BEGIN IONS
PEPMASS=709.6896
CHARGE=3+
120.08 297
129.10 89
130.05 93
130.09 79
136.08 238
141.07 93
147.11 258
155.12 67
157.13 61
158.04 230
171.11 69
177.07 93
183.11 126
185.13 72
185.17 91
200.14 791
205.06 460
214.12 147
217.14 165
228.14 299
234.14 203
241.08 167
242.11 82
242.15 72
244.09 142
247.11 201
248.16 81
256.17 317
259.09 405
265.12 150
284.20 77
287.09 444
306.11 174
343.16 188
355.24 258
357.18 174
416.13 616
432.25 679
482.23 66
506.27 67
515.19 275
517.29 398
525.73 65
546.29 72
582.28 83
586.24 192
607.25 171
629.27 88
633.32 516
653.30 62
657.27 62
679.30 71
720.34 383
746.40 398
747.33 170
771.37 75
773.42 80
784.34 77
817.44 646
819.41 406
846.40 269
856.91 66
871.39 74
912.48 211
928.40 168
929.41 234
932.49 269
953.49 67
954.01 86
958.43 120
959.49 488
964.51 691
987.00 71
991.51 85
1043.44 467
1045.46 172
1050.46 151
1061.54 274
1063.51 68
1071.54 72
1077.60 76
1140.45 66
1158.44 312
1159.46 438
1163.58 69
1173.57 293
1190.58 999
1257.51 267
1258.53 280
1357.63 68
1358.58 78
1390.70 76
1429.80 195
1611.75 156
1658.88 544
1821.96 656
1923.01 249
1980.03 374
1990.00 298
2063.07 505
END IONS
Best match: M[+15.9949]GTYNDRPVIFALSNPTSK, probability 0.99
Mods: oxidation on M1; Molecular formula: C93H147N25O30S; Calculated mass: 2126.0466 Da; Intensity explained: 33%; Bond coverage: 14 of 18; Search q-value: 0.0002; Protein match: Malic enzyme (LOC113492630, A0A7E5VCH9); Taxon: Trichoplusia ni; Measured neutral mass: 2126.047 Da
Peak identities:
120.08  F immonium
129.10  y1-H2O+
130.09  y1-NH3+
136.08  Y immonium
141.07  b2-CH4SO+
147.11  y1+
177.07  a2+
205.06  b2+
234.14  y2+
242.11  b3-CH4SO+
306.11  b3+
432.25  y4+
525.73  b9++
546.29  y5+
582.28  b10++
633.32  y6+
746.40  y7+
817.44  y8+
953.49  y17-NH3++
964.51  y9+
1050.46  b9+
1077.60  y10+
1429.80  y13+
1658.88  y15+
1821.96  y16+
1923.01  y17+
1980.03  y18+

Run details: Species listed for the study: Spodoptera frugiperda and Trichoplusia ni. Sample details: strain: High Five; material: cells; extract: tryptic peptides, high pH reversed-phase prefractionated; method: MaxQuant Andromeda peak list, HCD FTMS. enzyme=trypsin. Where isotope peaks gave a fragment's charge, it was converted to its singly charged m/z.